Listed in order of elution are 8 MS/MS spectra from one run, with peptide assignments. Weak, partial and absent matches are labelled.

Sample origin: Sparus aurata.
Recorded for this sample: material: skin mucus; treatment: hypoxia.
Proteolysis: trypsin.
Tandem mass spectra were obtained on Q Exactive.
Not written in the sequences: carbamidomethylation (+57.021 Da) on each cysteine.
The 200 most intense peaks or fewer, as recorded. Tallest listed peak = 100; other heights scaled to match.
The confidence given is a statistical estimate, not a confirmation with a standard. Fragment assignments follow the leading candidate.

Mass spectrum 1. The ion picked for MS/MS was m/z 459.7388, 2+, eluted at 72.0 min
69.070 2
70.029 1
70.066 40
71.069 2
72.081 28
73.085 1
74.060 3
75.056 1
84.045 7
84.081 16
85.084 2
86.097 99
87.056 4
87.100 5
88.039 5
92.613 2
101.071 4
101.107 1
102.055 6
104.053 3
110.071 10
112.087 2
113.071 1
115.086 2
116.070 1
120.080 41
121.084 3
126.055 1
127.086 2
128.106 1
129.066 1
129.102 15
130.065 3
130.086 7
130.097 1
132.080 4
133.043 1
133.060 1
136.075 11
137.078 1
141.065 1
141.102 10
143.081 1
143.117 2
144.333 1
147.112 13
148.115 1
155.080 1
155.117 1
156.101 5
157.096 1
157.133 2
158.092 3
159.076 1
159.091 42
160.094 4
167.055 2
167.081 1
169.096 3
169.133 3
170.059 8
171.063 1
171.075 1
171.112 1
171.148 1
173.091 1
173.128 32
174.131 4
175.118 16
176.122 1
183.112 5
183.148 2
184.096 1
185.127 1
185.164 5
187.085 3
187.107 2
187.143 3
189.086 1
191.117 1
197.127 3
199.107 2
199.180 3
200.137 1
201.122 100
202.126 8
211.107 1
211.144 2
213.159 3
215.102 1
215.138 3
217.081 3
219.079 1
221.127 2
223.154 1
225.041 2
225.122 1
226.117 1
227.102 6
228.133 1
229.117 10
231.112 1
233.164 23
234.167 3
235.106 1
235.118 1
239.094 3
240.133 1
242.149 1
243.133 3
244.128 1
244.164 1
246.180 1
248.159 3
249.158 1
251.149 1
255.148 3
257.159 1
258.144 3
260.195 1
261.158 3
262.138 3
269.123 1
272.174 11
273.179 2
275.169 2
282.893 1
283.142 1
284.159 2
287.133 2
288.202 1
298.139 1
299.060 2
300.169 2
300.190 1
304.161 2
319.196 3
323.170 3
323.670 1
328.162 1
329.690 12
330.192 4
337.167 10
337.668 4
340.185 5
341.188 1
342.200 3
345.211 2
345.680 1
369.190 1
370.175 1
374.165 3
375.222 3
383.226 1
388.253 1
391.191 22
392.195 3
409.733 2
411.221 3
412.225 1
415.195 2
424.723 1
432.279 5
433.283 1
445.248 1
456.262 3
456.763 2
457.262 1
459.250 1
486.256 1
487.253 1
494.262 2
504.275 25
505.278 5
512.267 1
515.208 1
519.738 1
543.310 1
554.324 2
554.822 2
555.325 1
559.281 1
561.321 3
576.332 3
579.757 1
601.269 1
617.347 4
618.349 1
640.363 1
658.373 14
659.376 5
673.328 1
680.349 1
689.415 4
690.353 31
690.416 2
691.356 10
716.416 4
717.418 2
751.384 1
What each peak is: {"84.045": "immonium E-H2O", "86.097": "immonium L/I", "87.100": "immonium L/I isotope", "88.039": "a1", "102.055": "immonium E", "112.087": "immonium R-NH3", "158.092": "y1-NH3", "159.091": "immonium W", "160.094": "immonium W isotope", "175.118": "y1", "176.122": "y1 isotope", "189.086": "int(SE-CO)", "201.122": "a2", "202.126": "a2 isotope", "211.107": "b2-H2O", "217.081": "int(SE)", "229.117": "b2", "244.128": "y4-NH3^2+", "272.174": "int(IW-CO)", "273.179": "int(IW-CO) isotope", "287.133": "y2-NH3", "300.169": "int(IW)", "304.161": "y2", "337.167": "y5-NH3^2+", "337.668": "y5-NH3^2+ isotope", "345.680": "y5^2+", "374.165": "y3-NH3", "391.191": "y3", "392.195": "y3 isotope", "415.195": "b3", "487.253": "y4-NH3", "504.275": "y4", "505.278": "y4 isotope", "673.328": "y5-NH3", "690.353": "y5", "691.356": "y5 isotope"}
Sequence: DIWISER
Reliability: 0.75

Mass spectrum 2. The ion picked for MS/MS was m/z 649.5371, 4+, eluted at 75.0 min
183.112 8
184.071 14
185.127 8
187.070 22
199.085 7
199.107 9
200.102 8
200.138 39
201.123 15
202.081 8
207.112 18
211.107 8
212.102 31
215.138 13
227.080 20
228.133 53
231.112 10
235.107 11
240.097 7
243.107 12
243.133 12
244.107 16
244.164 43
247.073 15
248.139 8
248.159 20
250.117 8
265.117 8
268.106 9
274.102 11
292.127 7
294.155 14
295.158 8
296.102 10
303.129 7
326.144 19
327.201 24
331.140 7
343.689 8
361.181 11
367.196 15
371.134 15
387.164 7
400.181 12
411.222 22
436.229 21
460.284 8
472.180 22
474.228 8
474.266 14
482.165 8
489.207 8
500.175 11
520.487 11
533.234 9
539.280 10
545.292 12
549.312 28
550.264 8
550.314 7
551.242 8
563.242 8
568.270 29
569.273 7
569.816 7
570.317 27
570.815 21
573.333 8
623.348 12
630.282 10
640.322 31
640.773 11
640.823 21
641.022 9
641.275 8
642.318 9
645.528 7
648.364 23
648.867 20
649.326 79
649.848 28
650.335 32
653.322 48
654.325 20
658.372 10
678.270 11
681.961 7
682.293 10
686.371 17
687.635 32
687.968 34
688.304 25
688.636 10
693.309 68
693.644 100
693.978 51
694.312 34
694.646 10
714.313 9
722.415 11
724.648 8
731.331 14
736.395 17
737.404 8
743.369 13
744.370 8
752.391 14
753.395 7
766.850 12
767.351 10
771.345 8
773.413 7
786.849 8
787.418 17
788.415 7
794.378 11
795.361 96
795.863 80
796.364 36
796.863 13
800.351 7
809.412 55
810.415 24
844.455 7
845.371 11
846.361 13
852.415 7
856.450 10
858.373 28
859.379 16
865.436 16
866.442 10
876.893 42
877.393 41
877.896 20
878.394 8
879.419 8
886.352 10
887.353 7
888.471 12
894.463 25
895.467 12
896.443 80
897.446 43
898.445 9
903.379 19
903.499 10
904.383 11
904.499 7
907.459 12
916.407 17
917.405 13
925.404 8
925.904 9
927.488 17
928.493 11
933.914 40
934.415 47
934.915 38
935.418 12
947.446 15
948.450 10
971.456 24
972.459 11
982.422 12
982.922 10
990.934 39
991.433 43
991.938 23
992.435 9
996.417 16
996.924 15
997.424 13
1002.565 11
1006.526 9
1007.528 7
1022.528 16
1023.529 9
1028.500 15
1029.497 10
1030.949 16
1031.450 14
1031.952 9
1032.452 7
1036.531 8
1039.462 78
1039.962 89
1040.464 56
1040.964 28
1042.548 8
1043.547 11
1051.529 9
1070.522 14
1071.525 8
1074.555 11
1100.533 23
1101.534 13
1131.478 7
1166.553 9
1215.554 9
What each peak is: nothing assigned
Sequence: no confident match

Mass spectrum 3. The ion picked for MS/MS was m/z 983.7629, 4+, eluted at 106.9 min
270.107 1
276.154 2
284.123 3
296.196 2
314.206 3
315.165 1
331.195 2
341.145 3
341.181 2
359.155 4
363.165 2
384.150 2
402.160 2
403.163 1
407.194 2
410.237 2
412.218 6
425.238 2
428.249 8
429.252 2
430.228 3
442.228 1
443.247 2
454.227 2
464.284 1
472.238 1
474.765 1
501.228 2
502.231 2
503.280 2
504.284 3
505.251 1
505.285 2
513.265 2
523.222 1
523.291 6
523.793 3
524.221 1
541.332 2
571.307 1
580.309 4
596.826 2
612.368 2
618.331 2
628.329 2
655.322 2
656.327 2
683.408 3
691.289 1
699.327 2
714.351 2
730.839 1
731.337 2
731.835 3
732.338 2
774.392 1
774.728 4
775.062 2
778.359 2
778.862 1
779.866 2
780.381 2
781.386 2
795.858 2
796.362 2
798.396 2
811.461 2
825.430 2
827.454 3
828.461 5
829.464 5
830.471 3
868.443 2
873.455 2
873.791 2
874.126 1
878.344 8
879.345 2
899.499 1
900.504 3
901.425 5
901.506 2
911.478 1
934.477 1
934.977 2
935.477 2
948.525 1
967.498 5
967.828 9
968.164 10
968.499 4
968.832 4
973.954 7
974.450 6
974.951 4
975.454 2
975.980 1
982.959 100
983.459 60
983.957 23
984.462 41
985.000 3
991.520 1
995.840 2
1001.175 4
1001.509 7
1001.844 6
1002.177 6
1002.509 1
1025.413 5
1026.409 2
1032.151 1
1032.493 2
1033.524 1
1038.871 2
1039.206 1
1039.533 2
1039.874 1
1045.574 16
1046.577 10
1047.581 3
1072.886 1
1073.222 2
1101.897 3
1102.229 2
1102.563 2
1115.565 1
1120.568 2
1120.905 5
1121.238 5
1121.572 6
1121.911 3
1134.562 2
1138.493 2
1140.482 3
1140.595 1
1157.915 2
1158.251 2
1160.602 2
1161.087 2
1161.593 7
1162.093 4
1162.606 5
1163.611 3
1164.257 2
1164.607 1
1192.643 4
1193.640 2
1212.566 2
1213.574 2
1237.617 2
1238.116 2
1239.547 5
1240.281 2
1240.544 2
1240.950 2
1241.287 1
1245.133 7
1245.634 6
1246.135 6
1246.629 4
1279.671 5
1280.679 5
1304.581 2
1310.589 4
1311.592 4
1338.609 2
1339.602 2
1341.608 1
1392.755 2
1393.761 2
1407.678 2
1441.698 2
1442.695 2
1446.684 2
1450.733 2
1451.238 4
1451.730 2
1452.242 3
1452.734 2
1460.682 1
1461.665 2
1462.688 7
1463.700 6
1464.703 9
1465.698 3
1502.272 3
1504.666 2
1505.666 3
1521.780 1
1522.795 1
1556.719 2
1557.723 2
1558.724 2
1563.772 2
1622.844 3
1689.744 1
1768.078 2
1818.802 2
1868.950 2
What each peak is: nothing assigned
Sequence: no confident match

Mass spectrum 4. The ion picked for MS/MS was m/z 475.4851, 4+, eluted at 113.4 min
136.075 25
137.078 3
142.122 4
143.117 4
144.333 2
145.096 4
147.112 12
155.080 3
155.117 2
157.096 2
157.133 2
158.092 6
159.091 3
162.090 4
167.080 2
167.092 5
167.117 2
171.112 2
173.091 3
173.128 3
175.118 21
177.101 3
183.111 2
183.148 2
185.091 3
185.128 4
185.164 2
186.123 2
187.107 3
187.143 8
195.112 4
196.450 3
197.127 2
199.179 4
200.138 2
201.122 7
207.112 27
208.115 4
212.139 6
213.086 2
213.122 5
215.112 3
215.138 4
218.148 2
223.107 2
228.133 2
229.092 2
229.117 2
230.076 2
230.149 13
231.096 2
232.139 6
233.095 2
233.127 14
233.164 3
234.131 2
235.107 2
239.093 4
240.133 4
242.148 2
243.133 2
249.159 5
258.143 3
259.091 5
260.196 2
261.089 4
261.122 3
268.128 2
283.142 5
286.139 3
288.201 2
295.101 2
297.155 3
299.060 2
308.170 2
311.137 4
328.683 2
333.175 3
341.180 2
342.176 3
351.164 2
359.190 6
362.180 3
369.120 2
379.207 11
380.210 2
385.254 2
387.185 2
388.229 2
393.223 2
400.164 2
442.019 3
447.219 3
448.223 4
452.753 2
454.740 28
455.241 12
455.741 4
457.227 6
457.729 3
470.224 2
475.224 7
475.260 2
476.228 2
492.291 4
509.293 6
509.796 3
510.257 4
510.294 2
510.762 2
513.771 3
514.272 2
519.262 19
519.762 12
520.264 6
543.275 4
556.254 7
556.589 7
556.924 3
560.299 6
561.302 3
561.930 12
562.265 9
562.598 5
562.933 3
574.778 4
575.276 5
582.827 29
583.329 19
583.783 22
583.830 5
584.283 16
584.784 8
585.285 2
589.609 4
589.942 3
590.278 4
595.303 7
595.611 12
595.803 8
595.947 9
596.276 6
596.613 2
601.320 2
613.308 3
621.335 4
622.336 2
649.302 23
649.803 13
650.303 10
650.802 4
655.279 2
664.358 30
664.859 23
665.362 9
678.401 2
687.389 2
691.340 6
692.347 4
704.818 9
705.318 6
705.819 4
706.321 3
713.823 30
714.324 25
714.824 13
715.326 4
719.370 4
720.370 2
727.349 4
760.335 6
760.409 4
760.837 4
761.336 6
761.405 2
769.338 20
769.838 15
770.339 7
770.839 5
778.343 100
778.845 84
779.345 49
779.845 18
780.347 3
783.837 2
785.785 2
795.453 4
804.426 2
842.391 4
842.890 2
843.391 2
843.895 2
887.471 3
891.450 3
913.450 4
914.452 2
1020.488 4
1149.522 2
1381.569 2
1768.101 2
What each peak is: nothing assigned
Sequence: unassigned

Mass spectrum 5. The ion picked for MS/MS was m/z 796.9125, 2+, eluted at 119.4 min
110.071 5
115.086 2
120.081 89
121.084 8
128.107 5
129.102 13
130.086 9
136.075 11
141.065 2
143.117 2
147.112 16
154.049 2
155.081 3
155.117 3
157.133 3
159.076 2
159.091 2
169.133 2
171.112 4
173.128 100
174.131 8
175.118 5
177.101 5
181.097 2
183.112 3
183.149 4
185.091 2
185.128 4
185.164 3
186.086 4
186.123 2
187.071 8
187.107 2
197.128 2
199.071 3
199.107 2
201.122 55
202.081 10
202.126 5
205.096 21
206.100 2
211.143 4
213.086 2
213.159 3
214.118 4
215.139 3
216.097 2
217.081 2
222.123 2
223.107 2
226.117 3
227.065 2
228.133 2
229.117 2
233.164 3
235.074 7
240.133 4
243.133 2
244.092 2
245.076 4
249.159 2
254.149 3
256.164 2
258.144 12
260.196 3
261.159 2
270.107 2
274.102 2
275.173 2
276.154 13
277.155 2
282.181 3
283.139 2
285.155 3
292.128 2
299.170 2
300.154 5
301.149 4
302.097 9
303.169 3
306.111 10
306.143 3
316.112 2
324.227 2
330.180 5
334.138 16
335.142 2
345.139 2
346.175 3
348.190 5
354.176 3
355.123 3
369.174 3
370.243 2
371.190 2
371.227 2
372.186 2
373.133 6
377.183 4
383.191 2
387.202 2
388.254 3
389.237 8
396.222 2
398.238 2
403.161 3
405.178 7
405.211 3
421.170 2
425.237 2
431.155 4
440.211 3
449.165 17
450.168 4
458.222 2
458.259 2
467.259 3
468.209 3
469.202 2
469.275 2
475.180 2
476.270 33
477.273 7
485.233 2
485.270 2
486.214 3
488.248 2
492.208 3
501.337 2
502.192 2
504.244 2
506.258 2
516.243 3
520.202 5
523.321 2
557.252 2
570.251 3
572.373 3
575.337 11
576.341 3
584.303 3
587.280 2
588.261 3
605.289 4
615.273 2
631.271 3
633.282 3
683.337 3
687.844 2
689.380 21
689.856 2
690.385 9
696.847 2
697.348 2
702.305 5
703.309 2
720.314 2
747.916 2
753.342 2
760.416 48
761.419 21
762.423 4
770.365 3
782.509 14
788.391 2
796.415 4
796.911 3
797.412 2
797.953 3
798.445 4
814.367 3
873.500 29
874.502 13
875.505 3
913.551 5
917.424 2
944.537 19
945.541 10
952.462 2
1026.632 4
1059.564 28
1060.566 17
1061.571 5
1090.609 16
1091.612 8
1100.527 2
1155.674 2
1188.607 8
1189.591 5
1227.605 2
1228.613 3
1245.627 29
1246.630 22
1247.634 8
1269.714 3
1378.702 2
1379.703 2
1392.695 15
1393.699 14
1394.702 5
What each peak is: nothing assigned
Sequence: no reliable match

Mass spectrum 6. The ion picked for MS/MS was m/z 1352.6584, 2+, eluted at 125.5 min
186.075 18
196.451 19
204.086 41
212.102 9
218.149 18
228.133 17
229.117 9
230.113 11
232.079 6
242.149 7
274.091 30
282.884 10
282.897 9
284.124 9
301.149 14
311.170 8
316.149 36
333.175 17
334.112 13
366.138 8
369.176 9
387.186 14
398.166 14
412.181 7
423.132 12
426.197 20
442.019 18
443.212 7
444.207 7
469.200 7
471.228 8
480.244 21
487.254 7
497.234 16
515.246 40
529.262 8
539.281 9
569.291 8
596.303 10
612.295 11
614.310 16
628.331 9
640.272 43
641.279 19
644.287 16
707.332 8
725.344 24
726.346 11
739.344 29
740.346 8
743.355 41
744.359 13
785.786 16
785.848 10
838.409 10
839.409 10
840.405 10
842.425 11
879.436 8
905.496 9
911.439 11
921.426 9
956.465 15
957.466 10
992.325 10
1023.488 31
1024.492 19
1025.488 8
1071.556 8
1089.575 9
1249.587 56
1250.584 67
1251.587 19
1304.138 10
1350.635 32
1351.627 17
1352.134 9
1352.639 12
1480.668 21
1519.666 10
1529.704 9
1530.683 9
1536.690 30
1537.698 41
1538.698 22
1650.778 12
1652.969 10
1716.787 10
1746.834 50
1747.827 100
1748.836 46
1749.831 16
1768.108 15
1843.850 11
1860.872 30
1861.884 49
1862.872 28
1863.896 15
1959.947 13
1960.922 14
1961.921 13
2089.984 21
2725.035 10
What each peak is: nothing assigned
Sequence: none found

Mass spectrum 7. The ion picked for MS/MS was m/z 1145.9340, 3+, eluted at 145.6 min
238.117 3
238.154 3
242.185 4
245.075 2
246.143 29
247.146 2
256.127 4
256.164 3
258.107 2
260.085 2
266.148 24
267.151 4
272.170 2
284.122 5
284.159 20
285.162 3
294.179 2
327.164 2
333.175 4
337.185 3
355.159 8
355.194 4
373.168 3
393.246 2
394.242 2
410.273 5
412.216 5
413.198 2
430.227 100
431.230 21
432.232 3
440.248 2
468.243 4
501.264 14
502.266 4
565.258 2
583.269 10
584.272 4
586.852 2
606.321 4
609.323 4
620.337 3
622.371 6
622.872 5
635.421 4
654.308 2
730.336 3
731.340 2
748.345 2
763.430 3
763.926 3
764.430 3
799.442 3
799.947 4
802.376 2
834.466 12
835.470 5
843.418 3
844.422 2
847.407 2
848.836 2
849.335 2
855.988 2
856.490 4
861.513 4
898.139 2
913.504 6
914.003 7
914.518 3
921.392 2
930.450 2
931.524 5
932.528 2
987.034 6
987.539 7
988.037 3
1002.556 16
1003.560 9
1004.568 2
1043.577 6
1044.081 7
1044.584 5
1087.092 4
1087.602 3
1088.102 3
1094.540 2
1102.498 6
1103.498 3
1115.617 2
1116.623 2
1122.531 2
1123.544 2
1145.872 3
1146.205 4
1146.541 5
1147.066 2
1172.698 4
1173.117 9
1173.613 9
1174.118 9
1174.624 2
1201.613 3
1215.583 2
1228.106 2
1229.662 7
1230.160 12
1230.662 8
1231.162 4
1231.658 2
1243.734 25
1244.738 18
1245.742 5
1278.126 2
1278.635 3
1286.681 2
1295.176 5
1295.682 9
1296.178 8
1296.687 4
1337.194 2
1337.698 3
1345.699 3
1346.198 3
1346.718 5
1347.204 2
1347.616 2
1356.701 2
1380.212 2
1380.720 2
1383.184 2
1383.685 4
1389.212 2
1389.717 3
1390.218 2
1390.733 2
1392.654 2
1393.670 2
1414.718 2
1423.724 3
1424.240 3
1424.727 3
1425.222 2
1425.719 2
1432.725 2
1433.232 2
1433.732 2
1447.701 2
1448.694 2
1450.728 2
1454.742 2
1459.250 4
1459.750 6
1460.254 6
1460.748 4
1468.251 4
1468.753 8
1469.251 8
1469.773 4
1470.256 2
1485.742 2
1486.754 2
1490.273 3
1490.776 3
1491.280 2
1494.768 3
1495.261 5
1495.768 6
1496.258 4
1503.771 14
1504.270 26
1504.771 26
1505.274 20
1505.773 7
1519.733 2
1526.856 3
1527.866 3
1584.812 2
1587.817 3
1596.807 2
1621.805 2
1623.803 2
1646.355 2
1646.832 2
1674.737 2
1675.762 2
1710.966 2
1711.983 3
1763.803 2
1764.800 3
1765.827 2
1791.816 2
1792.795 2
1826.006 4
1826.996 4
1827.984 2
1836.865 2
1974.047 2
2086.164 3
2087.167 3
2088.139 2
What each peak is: nothing assigned
Sequence: unidentified

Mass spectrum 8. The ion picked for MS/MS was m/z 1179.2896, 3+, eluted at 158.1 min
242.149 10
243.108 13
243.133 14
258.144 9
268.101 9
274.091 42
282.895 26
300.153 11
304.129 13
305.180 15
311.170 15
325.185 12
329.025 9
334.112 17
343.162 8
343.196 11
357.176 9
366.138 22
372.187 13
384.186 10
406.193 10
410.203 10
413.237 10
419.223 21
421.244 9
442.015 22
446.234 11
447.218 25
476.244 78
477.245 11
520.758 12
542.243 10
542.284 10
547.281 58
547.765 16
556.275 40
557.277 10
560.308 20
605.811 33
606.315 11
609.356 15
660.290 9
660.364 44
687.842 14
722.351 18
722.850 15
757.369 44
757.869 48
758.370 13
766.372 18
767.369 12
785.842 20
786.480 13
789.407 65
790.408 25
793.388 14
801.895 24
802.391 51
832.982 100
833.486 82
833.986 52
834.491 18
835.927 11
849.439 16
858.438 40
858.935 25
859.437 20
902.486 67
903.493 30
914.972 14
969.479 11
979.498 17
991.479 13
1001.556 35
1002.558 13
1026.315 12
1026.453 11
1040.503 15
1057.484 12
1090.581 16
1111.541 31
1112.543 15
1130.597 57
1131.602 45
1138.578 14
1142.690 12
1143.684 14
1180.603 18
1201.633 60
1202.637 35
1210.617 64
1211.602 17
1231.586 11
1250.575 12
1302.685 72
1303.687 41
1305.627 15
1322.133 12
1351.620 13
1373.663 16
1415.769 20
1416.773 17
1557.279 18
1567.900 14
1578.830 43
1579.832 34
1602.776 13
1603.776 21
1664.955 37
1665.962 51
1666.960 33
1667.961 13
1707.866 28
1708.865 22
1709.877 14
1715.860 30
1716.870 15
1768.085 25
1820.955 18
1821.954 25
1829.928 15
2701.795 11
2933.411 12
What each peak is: nothing assigned
Sequence: unknown